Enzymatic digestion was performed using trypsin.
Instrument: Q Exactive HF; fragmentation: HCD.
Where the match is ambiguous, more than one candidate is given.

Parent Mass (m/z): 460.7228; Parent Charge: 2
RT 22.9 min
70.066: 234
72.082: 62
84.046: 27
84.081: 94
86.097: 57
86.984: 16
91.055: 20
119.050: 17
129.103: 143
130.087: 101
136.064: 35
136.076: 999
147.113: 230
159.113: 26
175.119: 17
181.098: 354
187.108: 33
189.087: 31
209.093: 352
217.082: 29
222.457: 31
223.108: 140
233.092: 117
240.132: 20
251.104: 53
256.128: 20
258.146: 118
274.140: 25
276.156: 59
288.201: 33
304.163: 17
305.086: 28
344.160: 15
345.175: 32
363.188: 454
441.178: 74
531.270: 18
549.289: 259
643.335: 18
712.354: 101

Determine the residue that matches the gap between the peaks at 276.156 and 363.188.
They sit 87.032 apart, and that matches serine (S) (residue mass 87.032).

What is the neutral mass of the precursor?
A neutral mass of 919.431 Da follows from (m/z − 1.00728) × 2.

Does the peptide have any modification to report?
Yes, report cyclisation to pyroglutamate on the N-terminus.

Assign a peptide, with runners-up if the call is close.
(-17.03)-QPYSVSEK, very strong

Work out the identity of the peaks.
136.08 [immonium Y] | 363.19 [y3] | 181.10 [a2] | 209.09 [b2] | 549.29 [y5] | 70.07 [immonium P] | 147.11 [y1] | 129.10 [y1-18] | 223.11 [YS-28 internal] | 258.15 [y2-18] | 233.09 [YS-18 internal] | 712.35 [y6] | 130.09 [y1-17] | 84.08 [immonium K-17] | 441.18 [b4-18] | 72.08 [immonium V] | 276.16 [y2] | 251.10 [YS internal] | 187.11 [SV internal] | 345.18 [y3-18] | 189.09 [SE-28 internal] | 217.08 [SE internal] | 84.05 [a1] | 159.11 [SV-28 internal] | 274.14 [SVS internal] | 256.13 [SVS-18 internal] | 344.16 [a3]

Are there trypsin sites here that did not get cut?
No site was missed.

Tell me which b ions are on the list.
b2.